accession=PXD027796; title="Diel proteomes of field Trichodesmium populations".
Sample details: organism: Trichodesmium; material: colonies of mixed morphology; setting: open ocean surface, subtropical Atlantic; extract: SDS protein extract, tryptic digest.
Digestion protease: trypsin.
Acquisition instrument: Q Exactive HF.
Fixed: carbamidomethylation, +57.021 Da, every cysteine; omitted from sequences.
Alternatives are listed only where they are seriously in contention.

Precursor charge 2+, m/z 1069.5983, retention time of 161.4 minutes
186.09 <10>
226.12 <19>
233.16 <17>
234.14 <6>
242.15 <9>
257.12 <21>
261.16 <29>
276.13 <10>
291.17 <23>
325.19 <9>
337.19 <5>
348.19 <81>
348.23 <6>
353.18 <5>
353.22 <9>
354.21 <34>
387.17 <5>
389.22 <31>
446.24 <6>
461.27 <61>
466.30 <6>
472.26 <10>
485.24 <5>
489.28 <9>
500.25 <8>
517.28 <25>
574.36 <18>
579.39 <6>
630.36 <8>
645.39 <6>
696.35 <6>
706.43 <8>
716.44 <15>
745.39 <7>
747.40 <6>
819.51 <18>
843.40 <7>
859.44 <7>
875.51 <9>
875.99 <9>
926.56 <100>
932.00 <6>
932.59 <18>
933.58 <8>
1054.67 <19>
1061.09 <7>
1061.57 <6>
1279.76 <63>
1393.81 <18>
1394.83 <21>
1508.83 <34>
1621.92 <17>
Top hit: FLQGAIDNPQKPLAAIIGGSK [0.99]
Modifications: none
Monoisotopic mass: 2137.1895 Da
Matched intensity: 81%
Bonds covered: 16 of 20
Observed mass: 2137.182 Da
Annotated peaks:
186.09: int(QG)
226.12: int(PQ)
233.16: a2+
234.14: y2+
242.15: int(LQ)
257.12: int(QGA)
261.16: b2+
291.17: y3+
348.19: y4+
353.22: int(PLAA)
354.21: int(PQK)
389.22: b3+
446.24: b4+
461.27: y5+
466.30: int(PLAAI)
489.28: a5+
500.25: b5-NH3+
517.28: b5+
574.36: y6+
630.36: b6+
645.39: y7+
716.44: y8+
745.39: b7+
747.40: b14++
859.44: b8+
875.51: y18++
926.56: y10+
1054.67: y11+
1061.09: precursor-NH3++
1279.76: y13+
1393.81: y14+
1508.83: y15+
1621.92: y16+